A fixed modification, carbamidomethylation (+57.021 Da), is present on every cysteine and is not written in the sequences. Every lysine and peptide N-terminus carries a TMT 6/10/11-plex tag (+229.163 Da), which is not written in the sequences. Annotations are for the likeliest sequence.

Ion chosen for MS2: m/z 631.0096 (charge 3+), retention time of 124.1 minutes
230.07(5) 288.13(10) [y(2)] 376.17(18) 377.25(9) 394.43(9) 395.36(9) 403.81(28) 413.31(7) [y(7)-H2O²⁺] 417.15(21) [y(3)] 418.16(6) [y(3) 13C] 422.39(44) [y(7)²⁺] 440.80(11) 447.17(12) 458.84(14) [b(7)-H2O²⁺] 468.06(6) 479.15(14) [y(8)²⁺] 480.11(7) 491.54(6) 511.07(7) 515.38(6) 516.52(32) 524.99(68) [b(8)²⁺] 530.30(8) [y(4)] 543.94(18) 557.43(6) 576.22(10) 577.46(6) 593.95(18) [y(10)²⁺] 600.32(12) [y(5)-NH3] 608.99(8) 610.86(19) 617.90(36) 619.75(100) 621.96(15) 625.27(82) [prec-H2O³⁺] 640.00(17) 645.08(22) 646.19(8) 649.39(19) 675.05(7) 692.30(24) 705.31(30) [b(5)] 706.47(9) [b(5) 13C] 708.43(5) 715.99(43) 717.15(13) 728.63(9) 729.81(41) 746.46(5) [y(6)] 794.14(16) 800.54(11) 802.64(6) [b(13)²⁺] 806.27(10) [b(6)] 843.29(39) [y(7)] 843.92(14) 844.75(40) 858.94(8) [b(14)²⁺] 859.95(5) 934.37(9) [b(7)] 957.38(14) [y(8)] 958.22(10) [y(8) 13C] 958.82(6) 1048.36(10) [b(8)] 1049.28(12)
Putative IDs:
  AFSGLTQNPESIELR, 99%
Mods: only the fixed ones
Error: +1.1 ppm
Bonds covered: 9 of 14
Protein match: Thrombospondin-4 (Thbs4, Q9Z1T2)
Location: 161-175
Measured neutral mass: 1890.007 Da

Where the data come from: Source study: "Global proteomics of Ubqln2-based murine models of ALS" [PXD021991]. Species in the dataset: Homo sapiens and Mus musculus. Sample details: material: hippocampus; tmt channels: Ubqln2 knockout and wild type littermates mixed; method: TMT10-plex SPS-MS3, Orbitrap Fusion; fraction: 7. The proteins were cleaved with trypsin. Method used for fragmentation: CID. MS2 resolution: low (0.5 m/z tolerance).